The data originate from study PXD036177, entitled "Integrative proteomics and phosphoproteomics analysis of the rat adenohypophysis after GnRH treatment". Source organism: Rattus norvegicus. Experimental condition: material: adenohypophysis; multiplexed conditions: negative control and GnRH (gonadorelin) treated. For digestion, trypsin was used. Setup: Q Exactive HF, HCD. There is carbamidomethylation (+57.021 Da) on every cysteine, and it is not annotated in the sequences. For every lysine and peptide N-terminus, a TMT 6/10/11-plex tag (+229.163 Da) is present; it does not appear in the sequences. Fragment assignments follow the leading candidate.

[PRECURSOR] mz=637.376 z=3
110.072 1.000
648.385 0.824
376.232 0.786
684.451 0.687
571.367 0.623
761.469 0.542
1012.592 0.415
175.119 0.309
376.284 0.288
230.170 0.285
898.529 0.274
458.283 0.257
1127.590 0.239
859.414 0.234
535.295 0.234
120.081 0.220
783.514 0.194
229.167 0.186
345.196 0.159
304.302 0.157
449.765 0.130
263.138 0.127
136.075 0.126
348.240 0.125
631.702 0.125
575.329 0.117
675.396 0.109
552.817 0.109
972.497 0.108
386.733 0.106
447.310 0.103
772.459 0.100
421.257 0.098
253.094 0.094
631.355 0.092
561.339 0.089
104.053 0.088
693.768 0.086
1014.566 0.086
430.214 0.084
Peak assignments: H immonium at 110.07, F immonium at 120.08, y1 at 175.12, cleaved tag at 230.17, int(DH) at 253.09, b1 at 345.20, y3 at 421.26, y7^2+ at 449.77, b2 at 458.28, y4 at 535.30, b3 at 571.37, b8^2+ at 575.33, y5-NH3 at 631.36, precursor-NH3^3+ at 631.70, y5 at 648.39, b4 at 684.45, y6 at 761.47, b5 at 783.51, y7 at 898.53, b7 at 1012.59, y9 at 1127.59
Proposed sequence: DILLVNDHLLNFVR
Match confidence: 99%
Chemical formula: C85[13C]4H145N22[15N]O23
Calculated mass: 1909.0988 Da
Share of listed intensity explained: 69%
Bonds covered: 11 of 13
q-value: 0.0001
Neutral mass: 1909.106 Da
Order taken from the database: N6-D7, F12-V13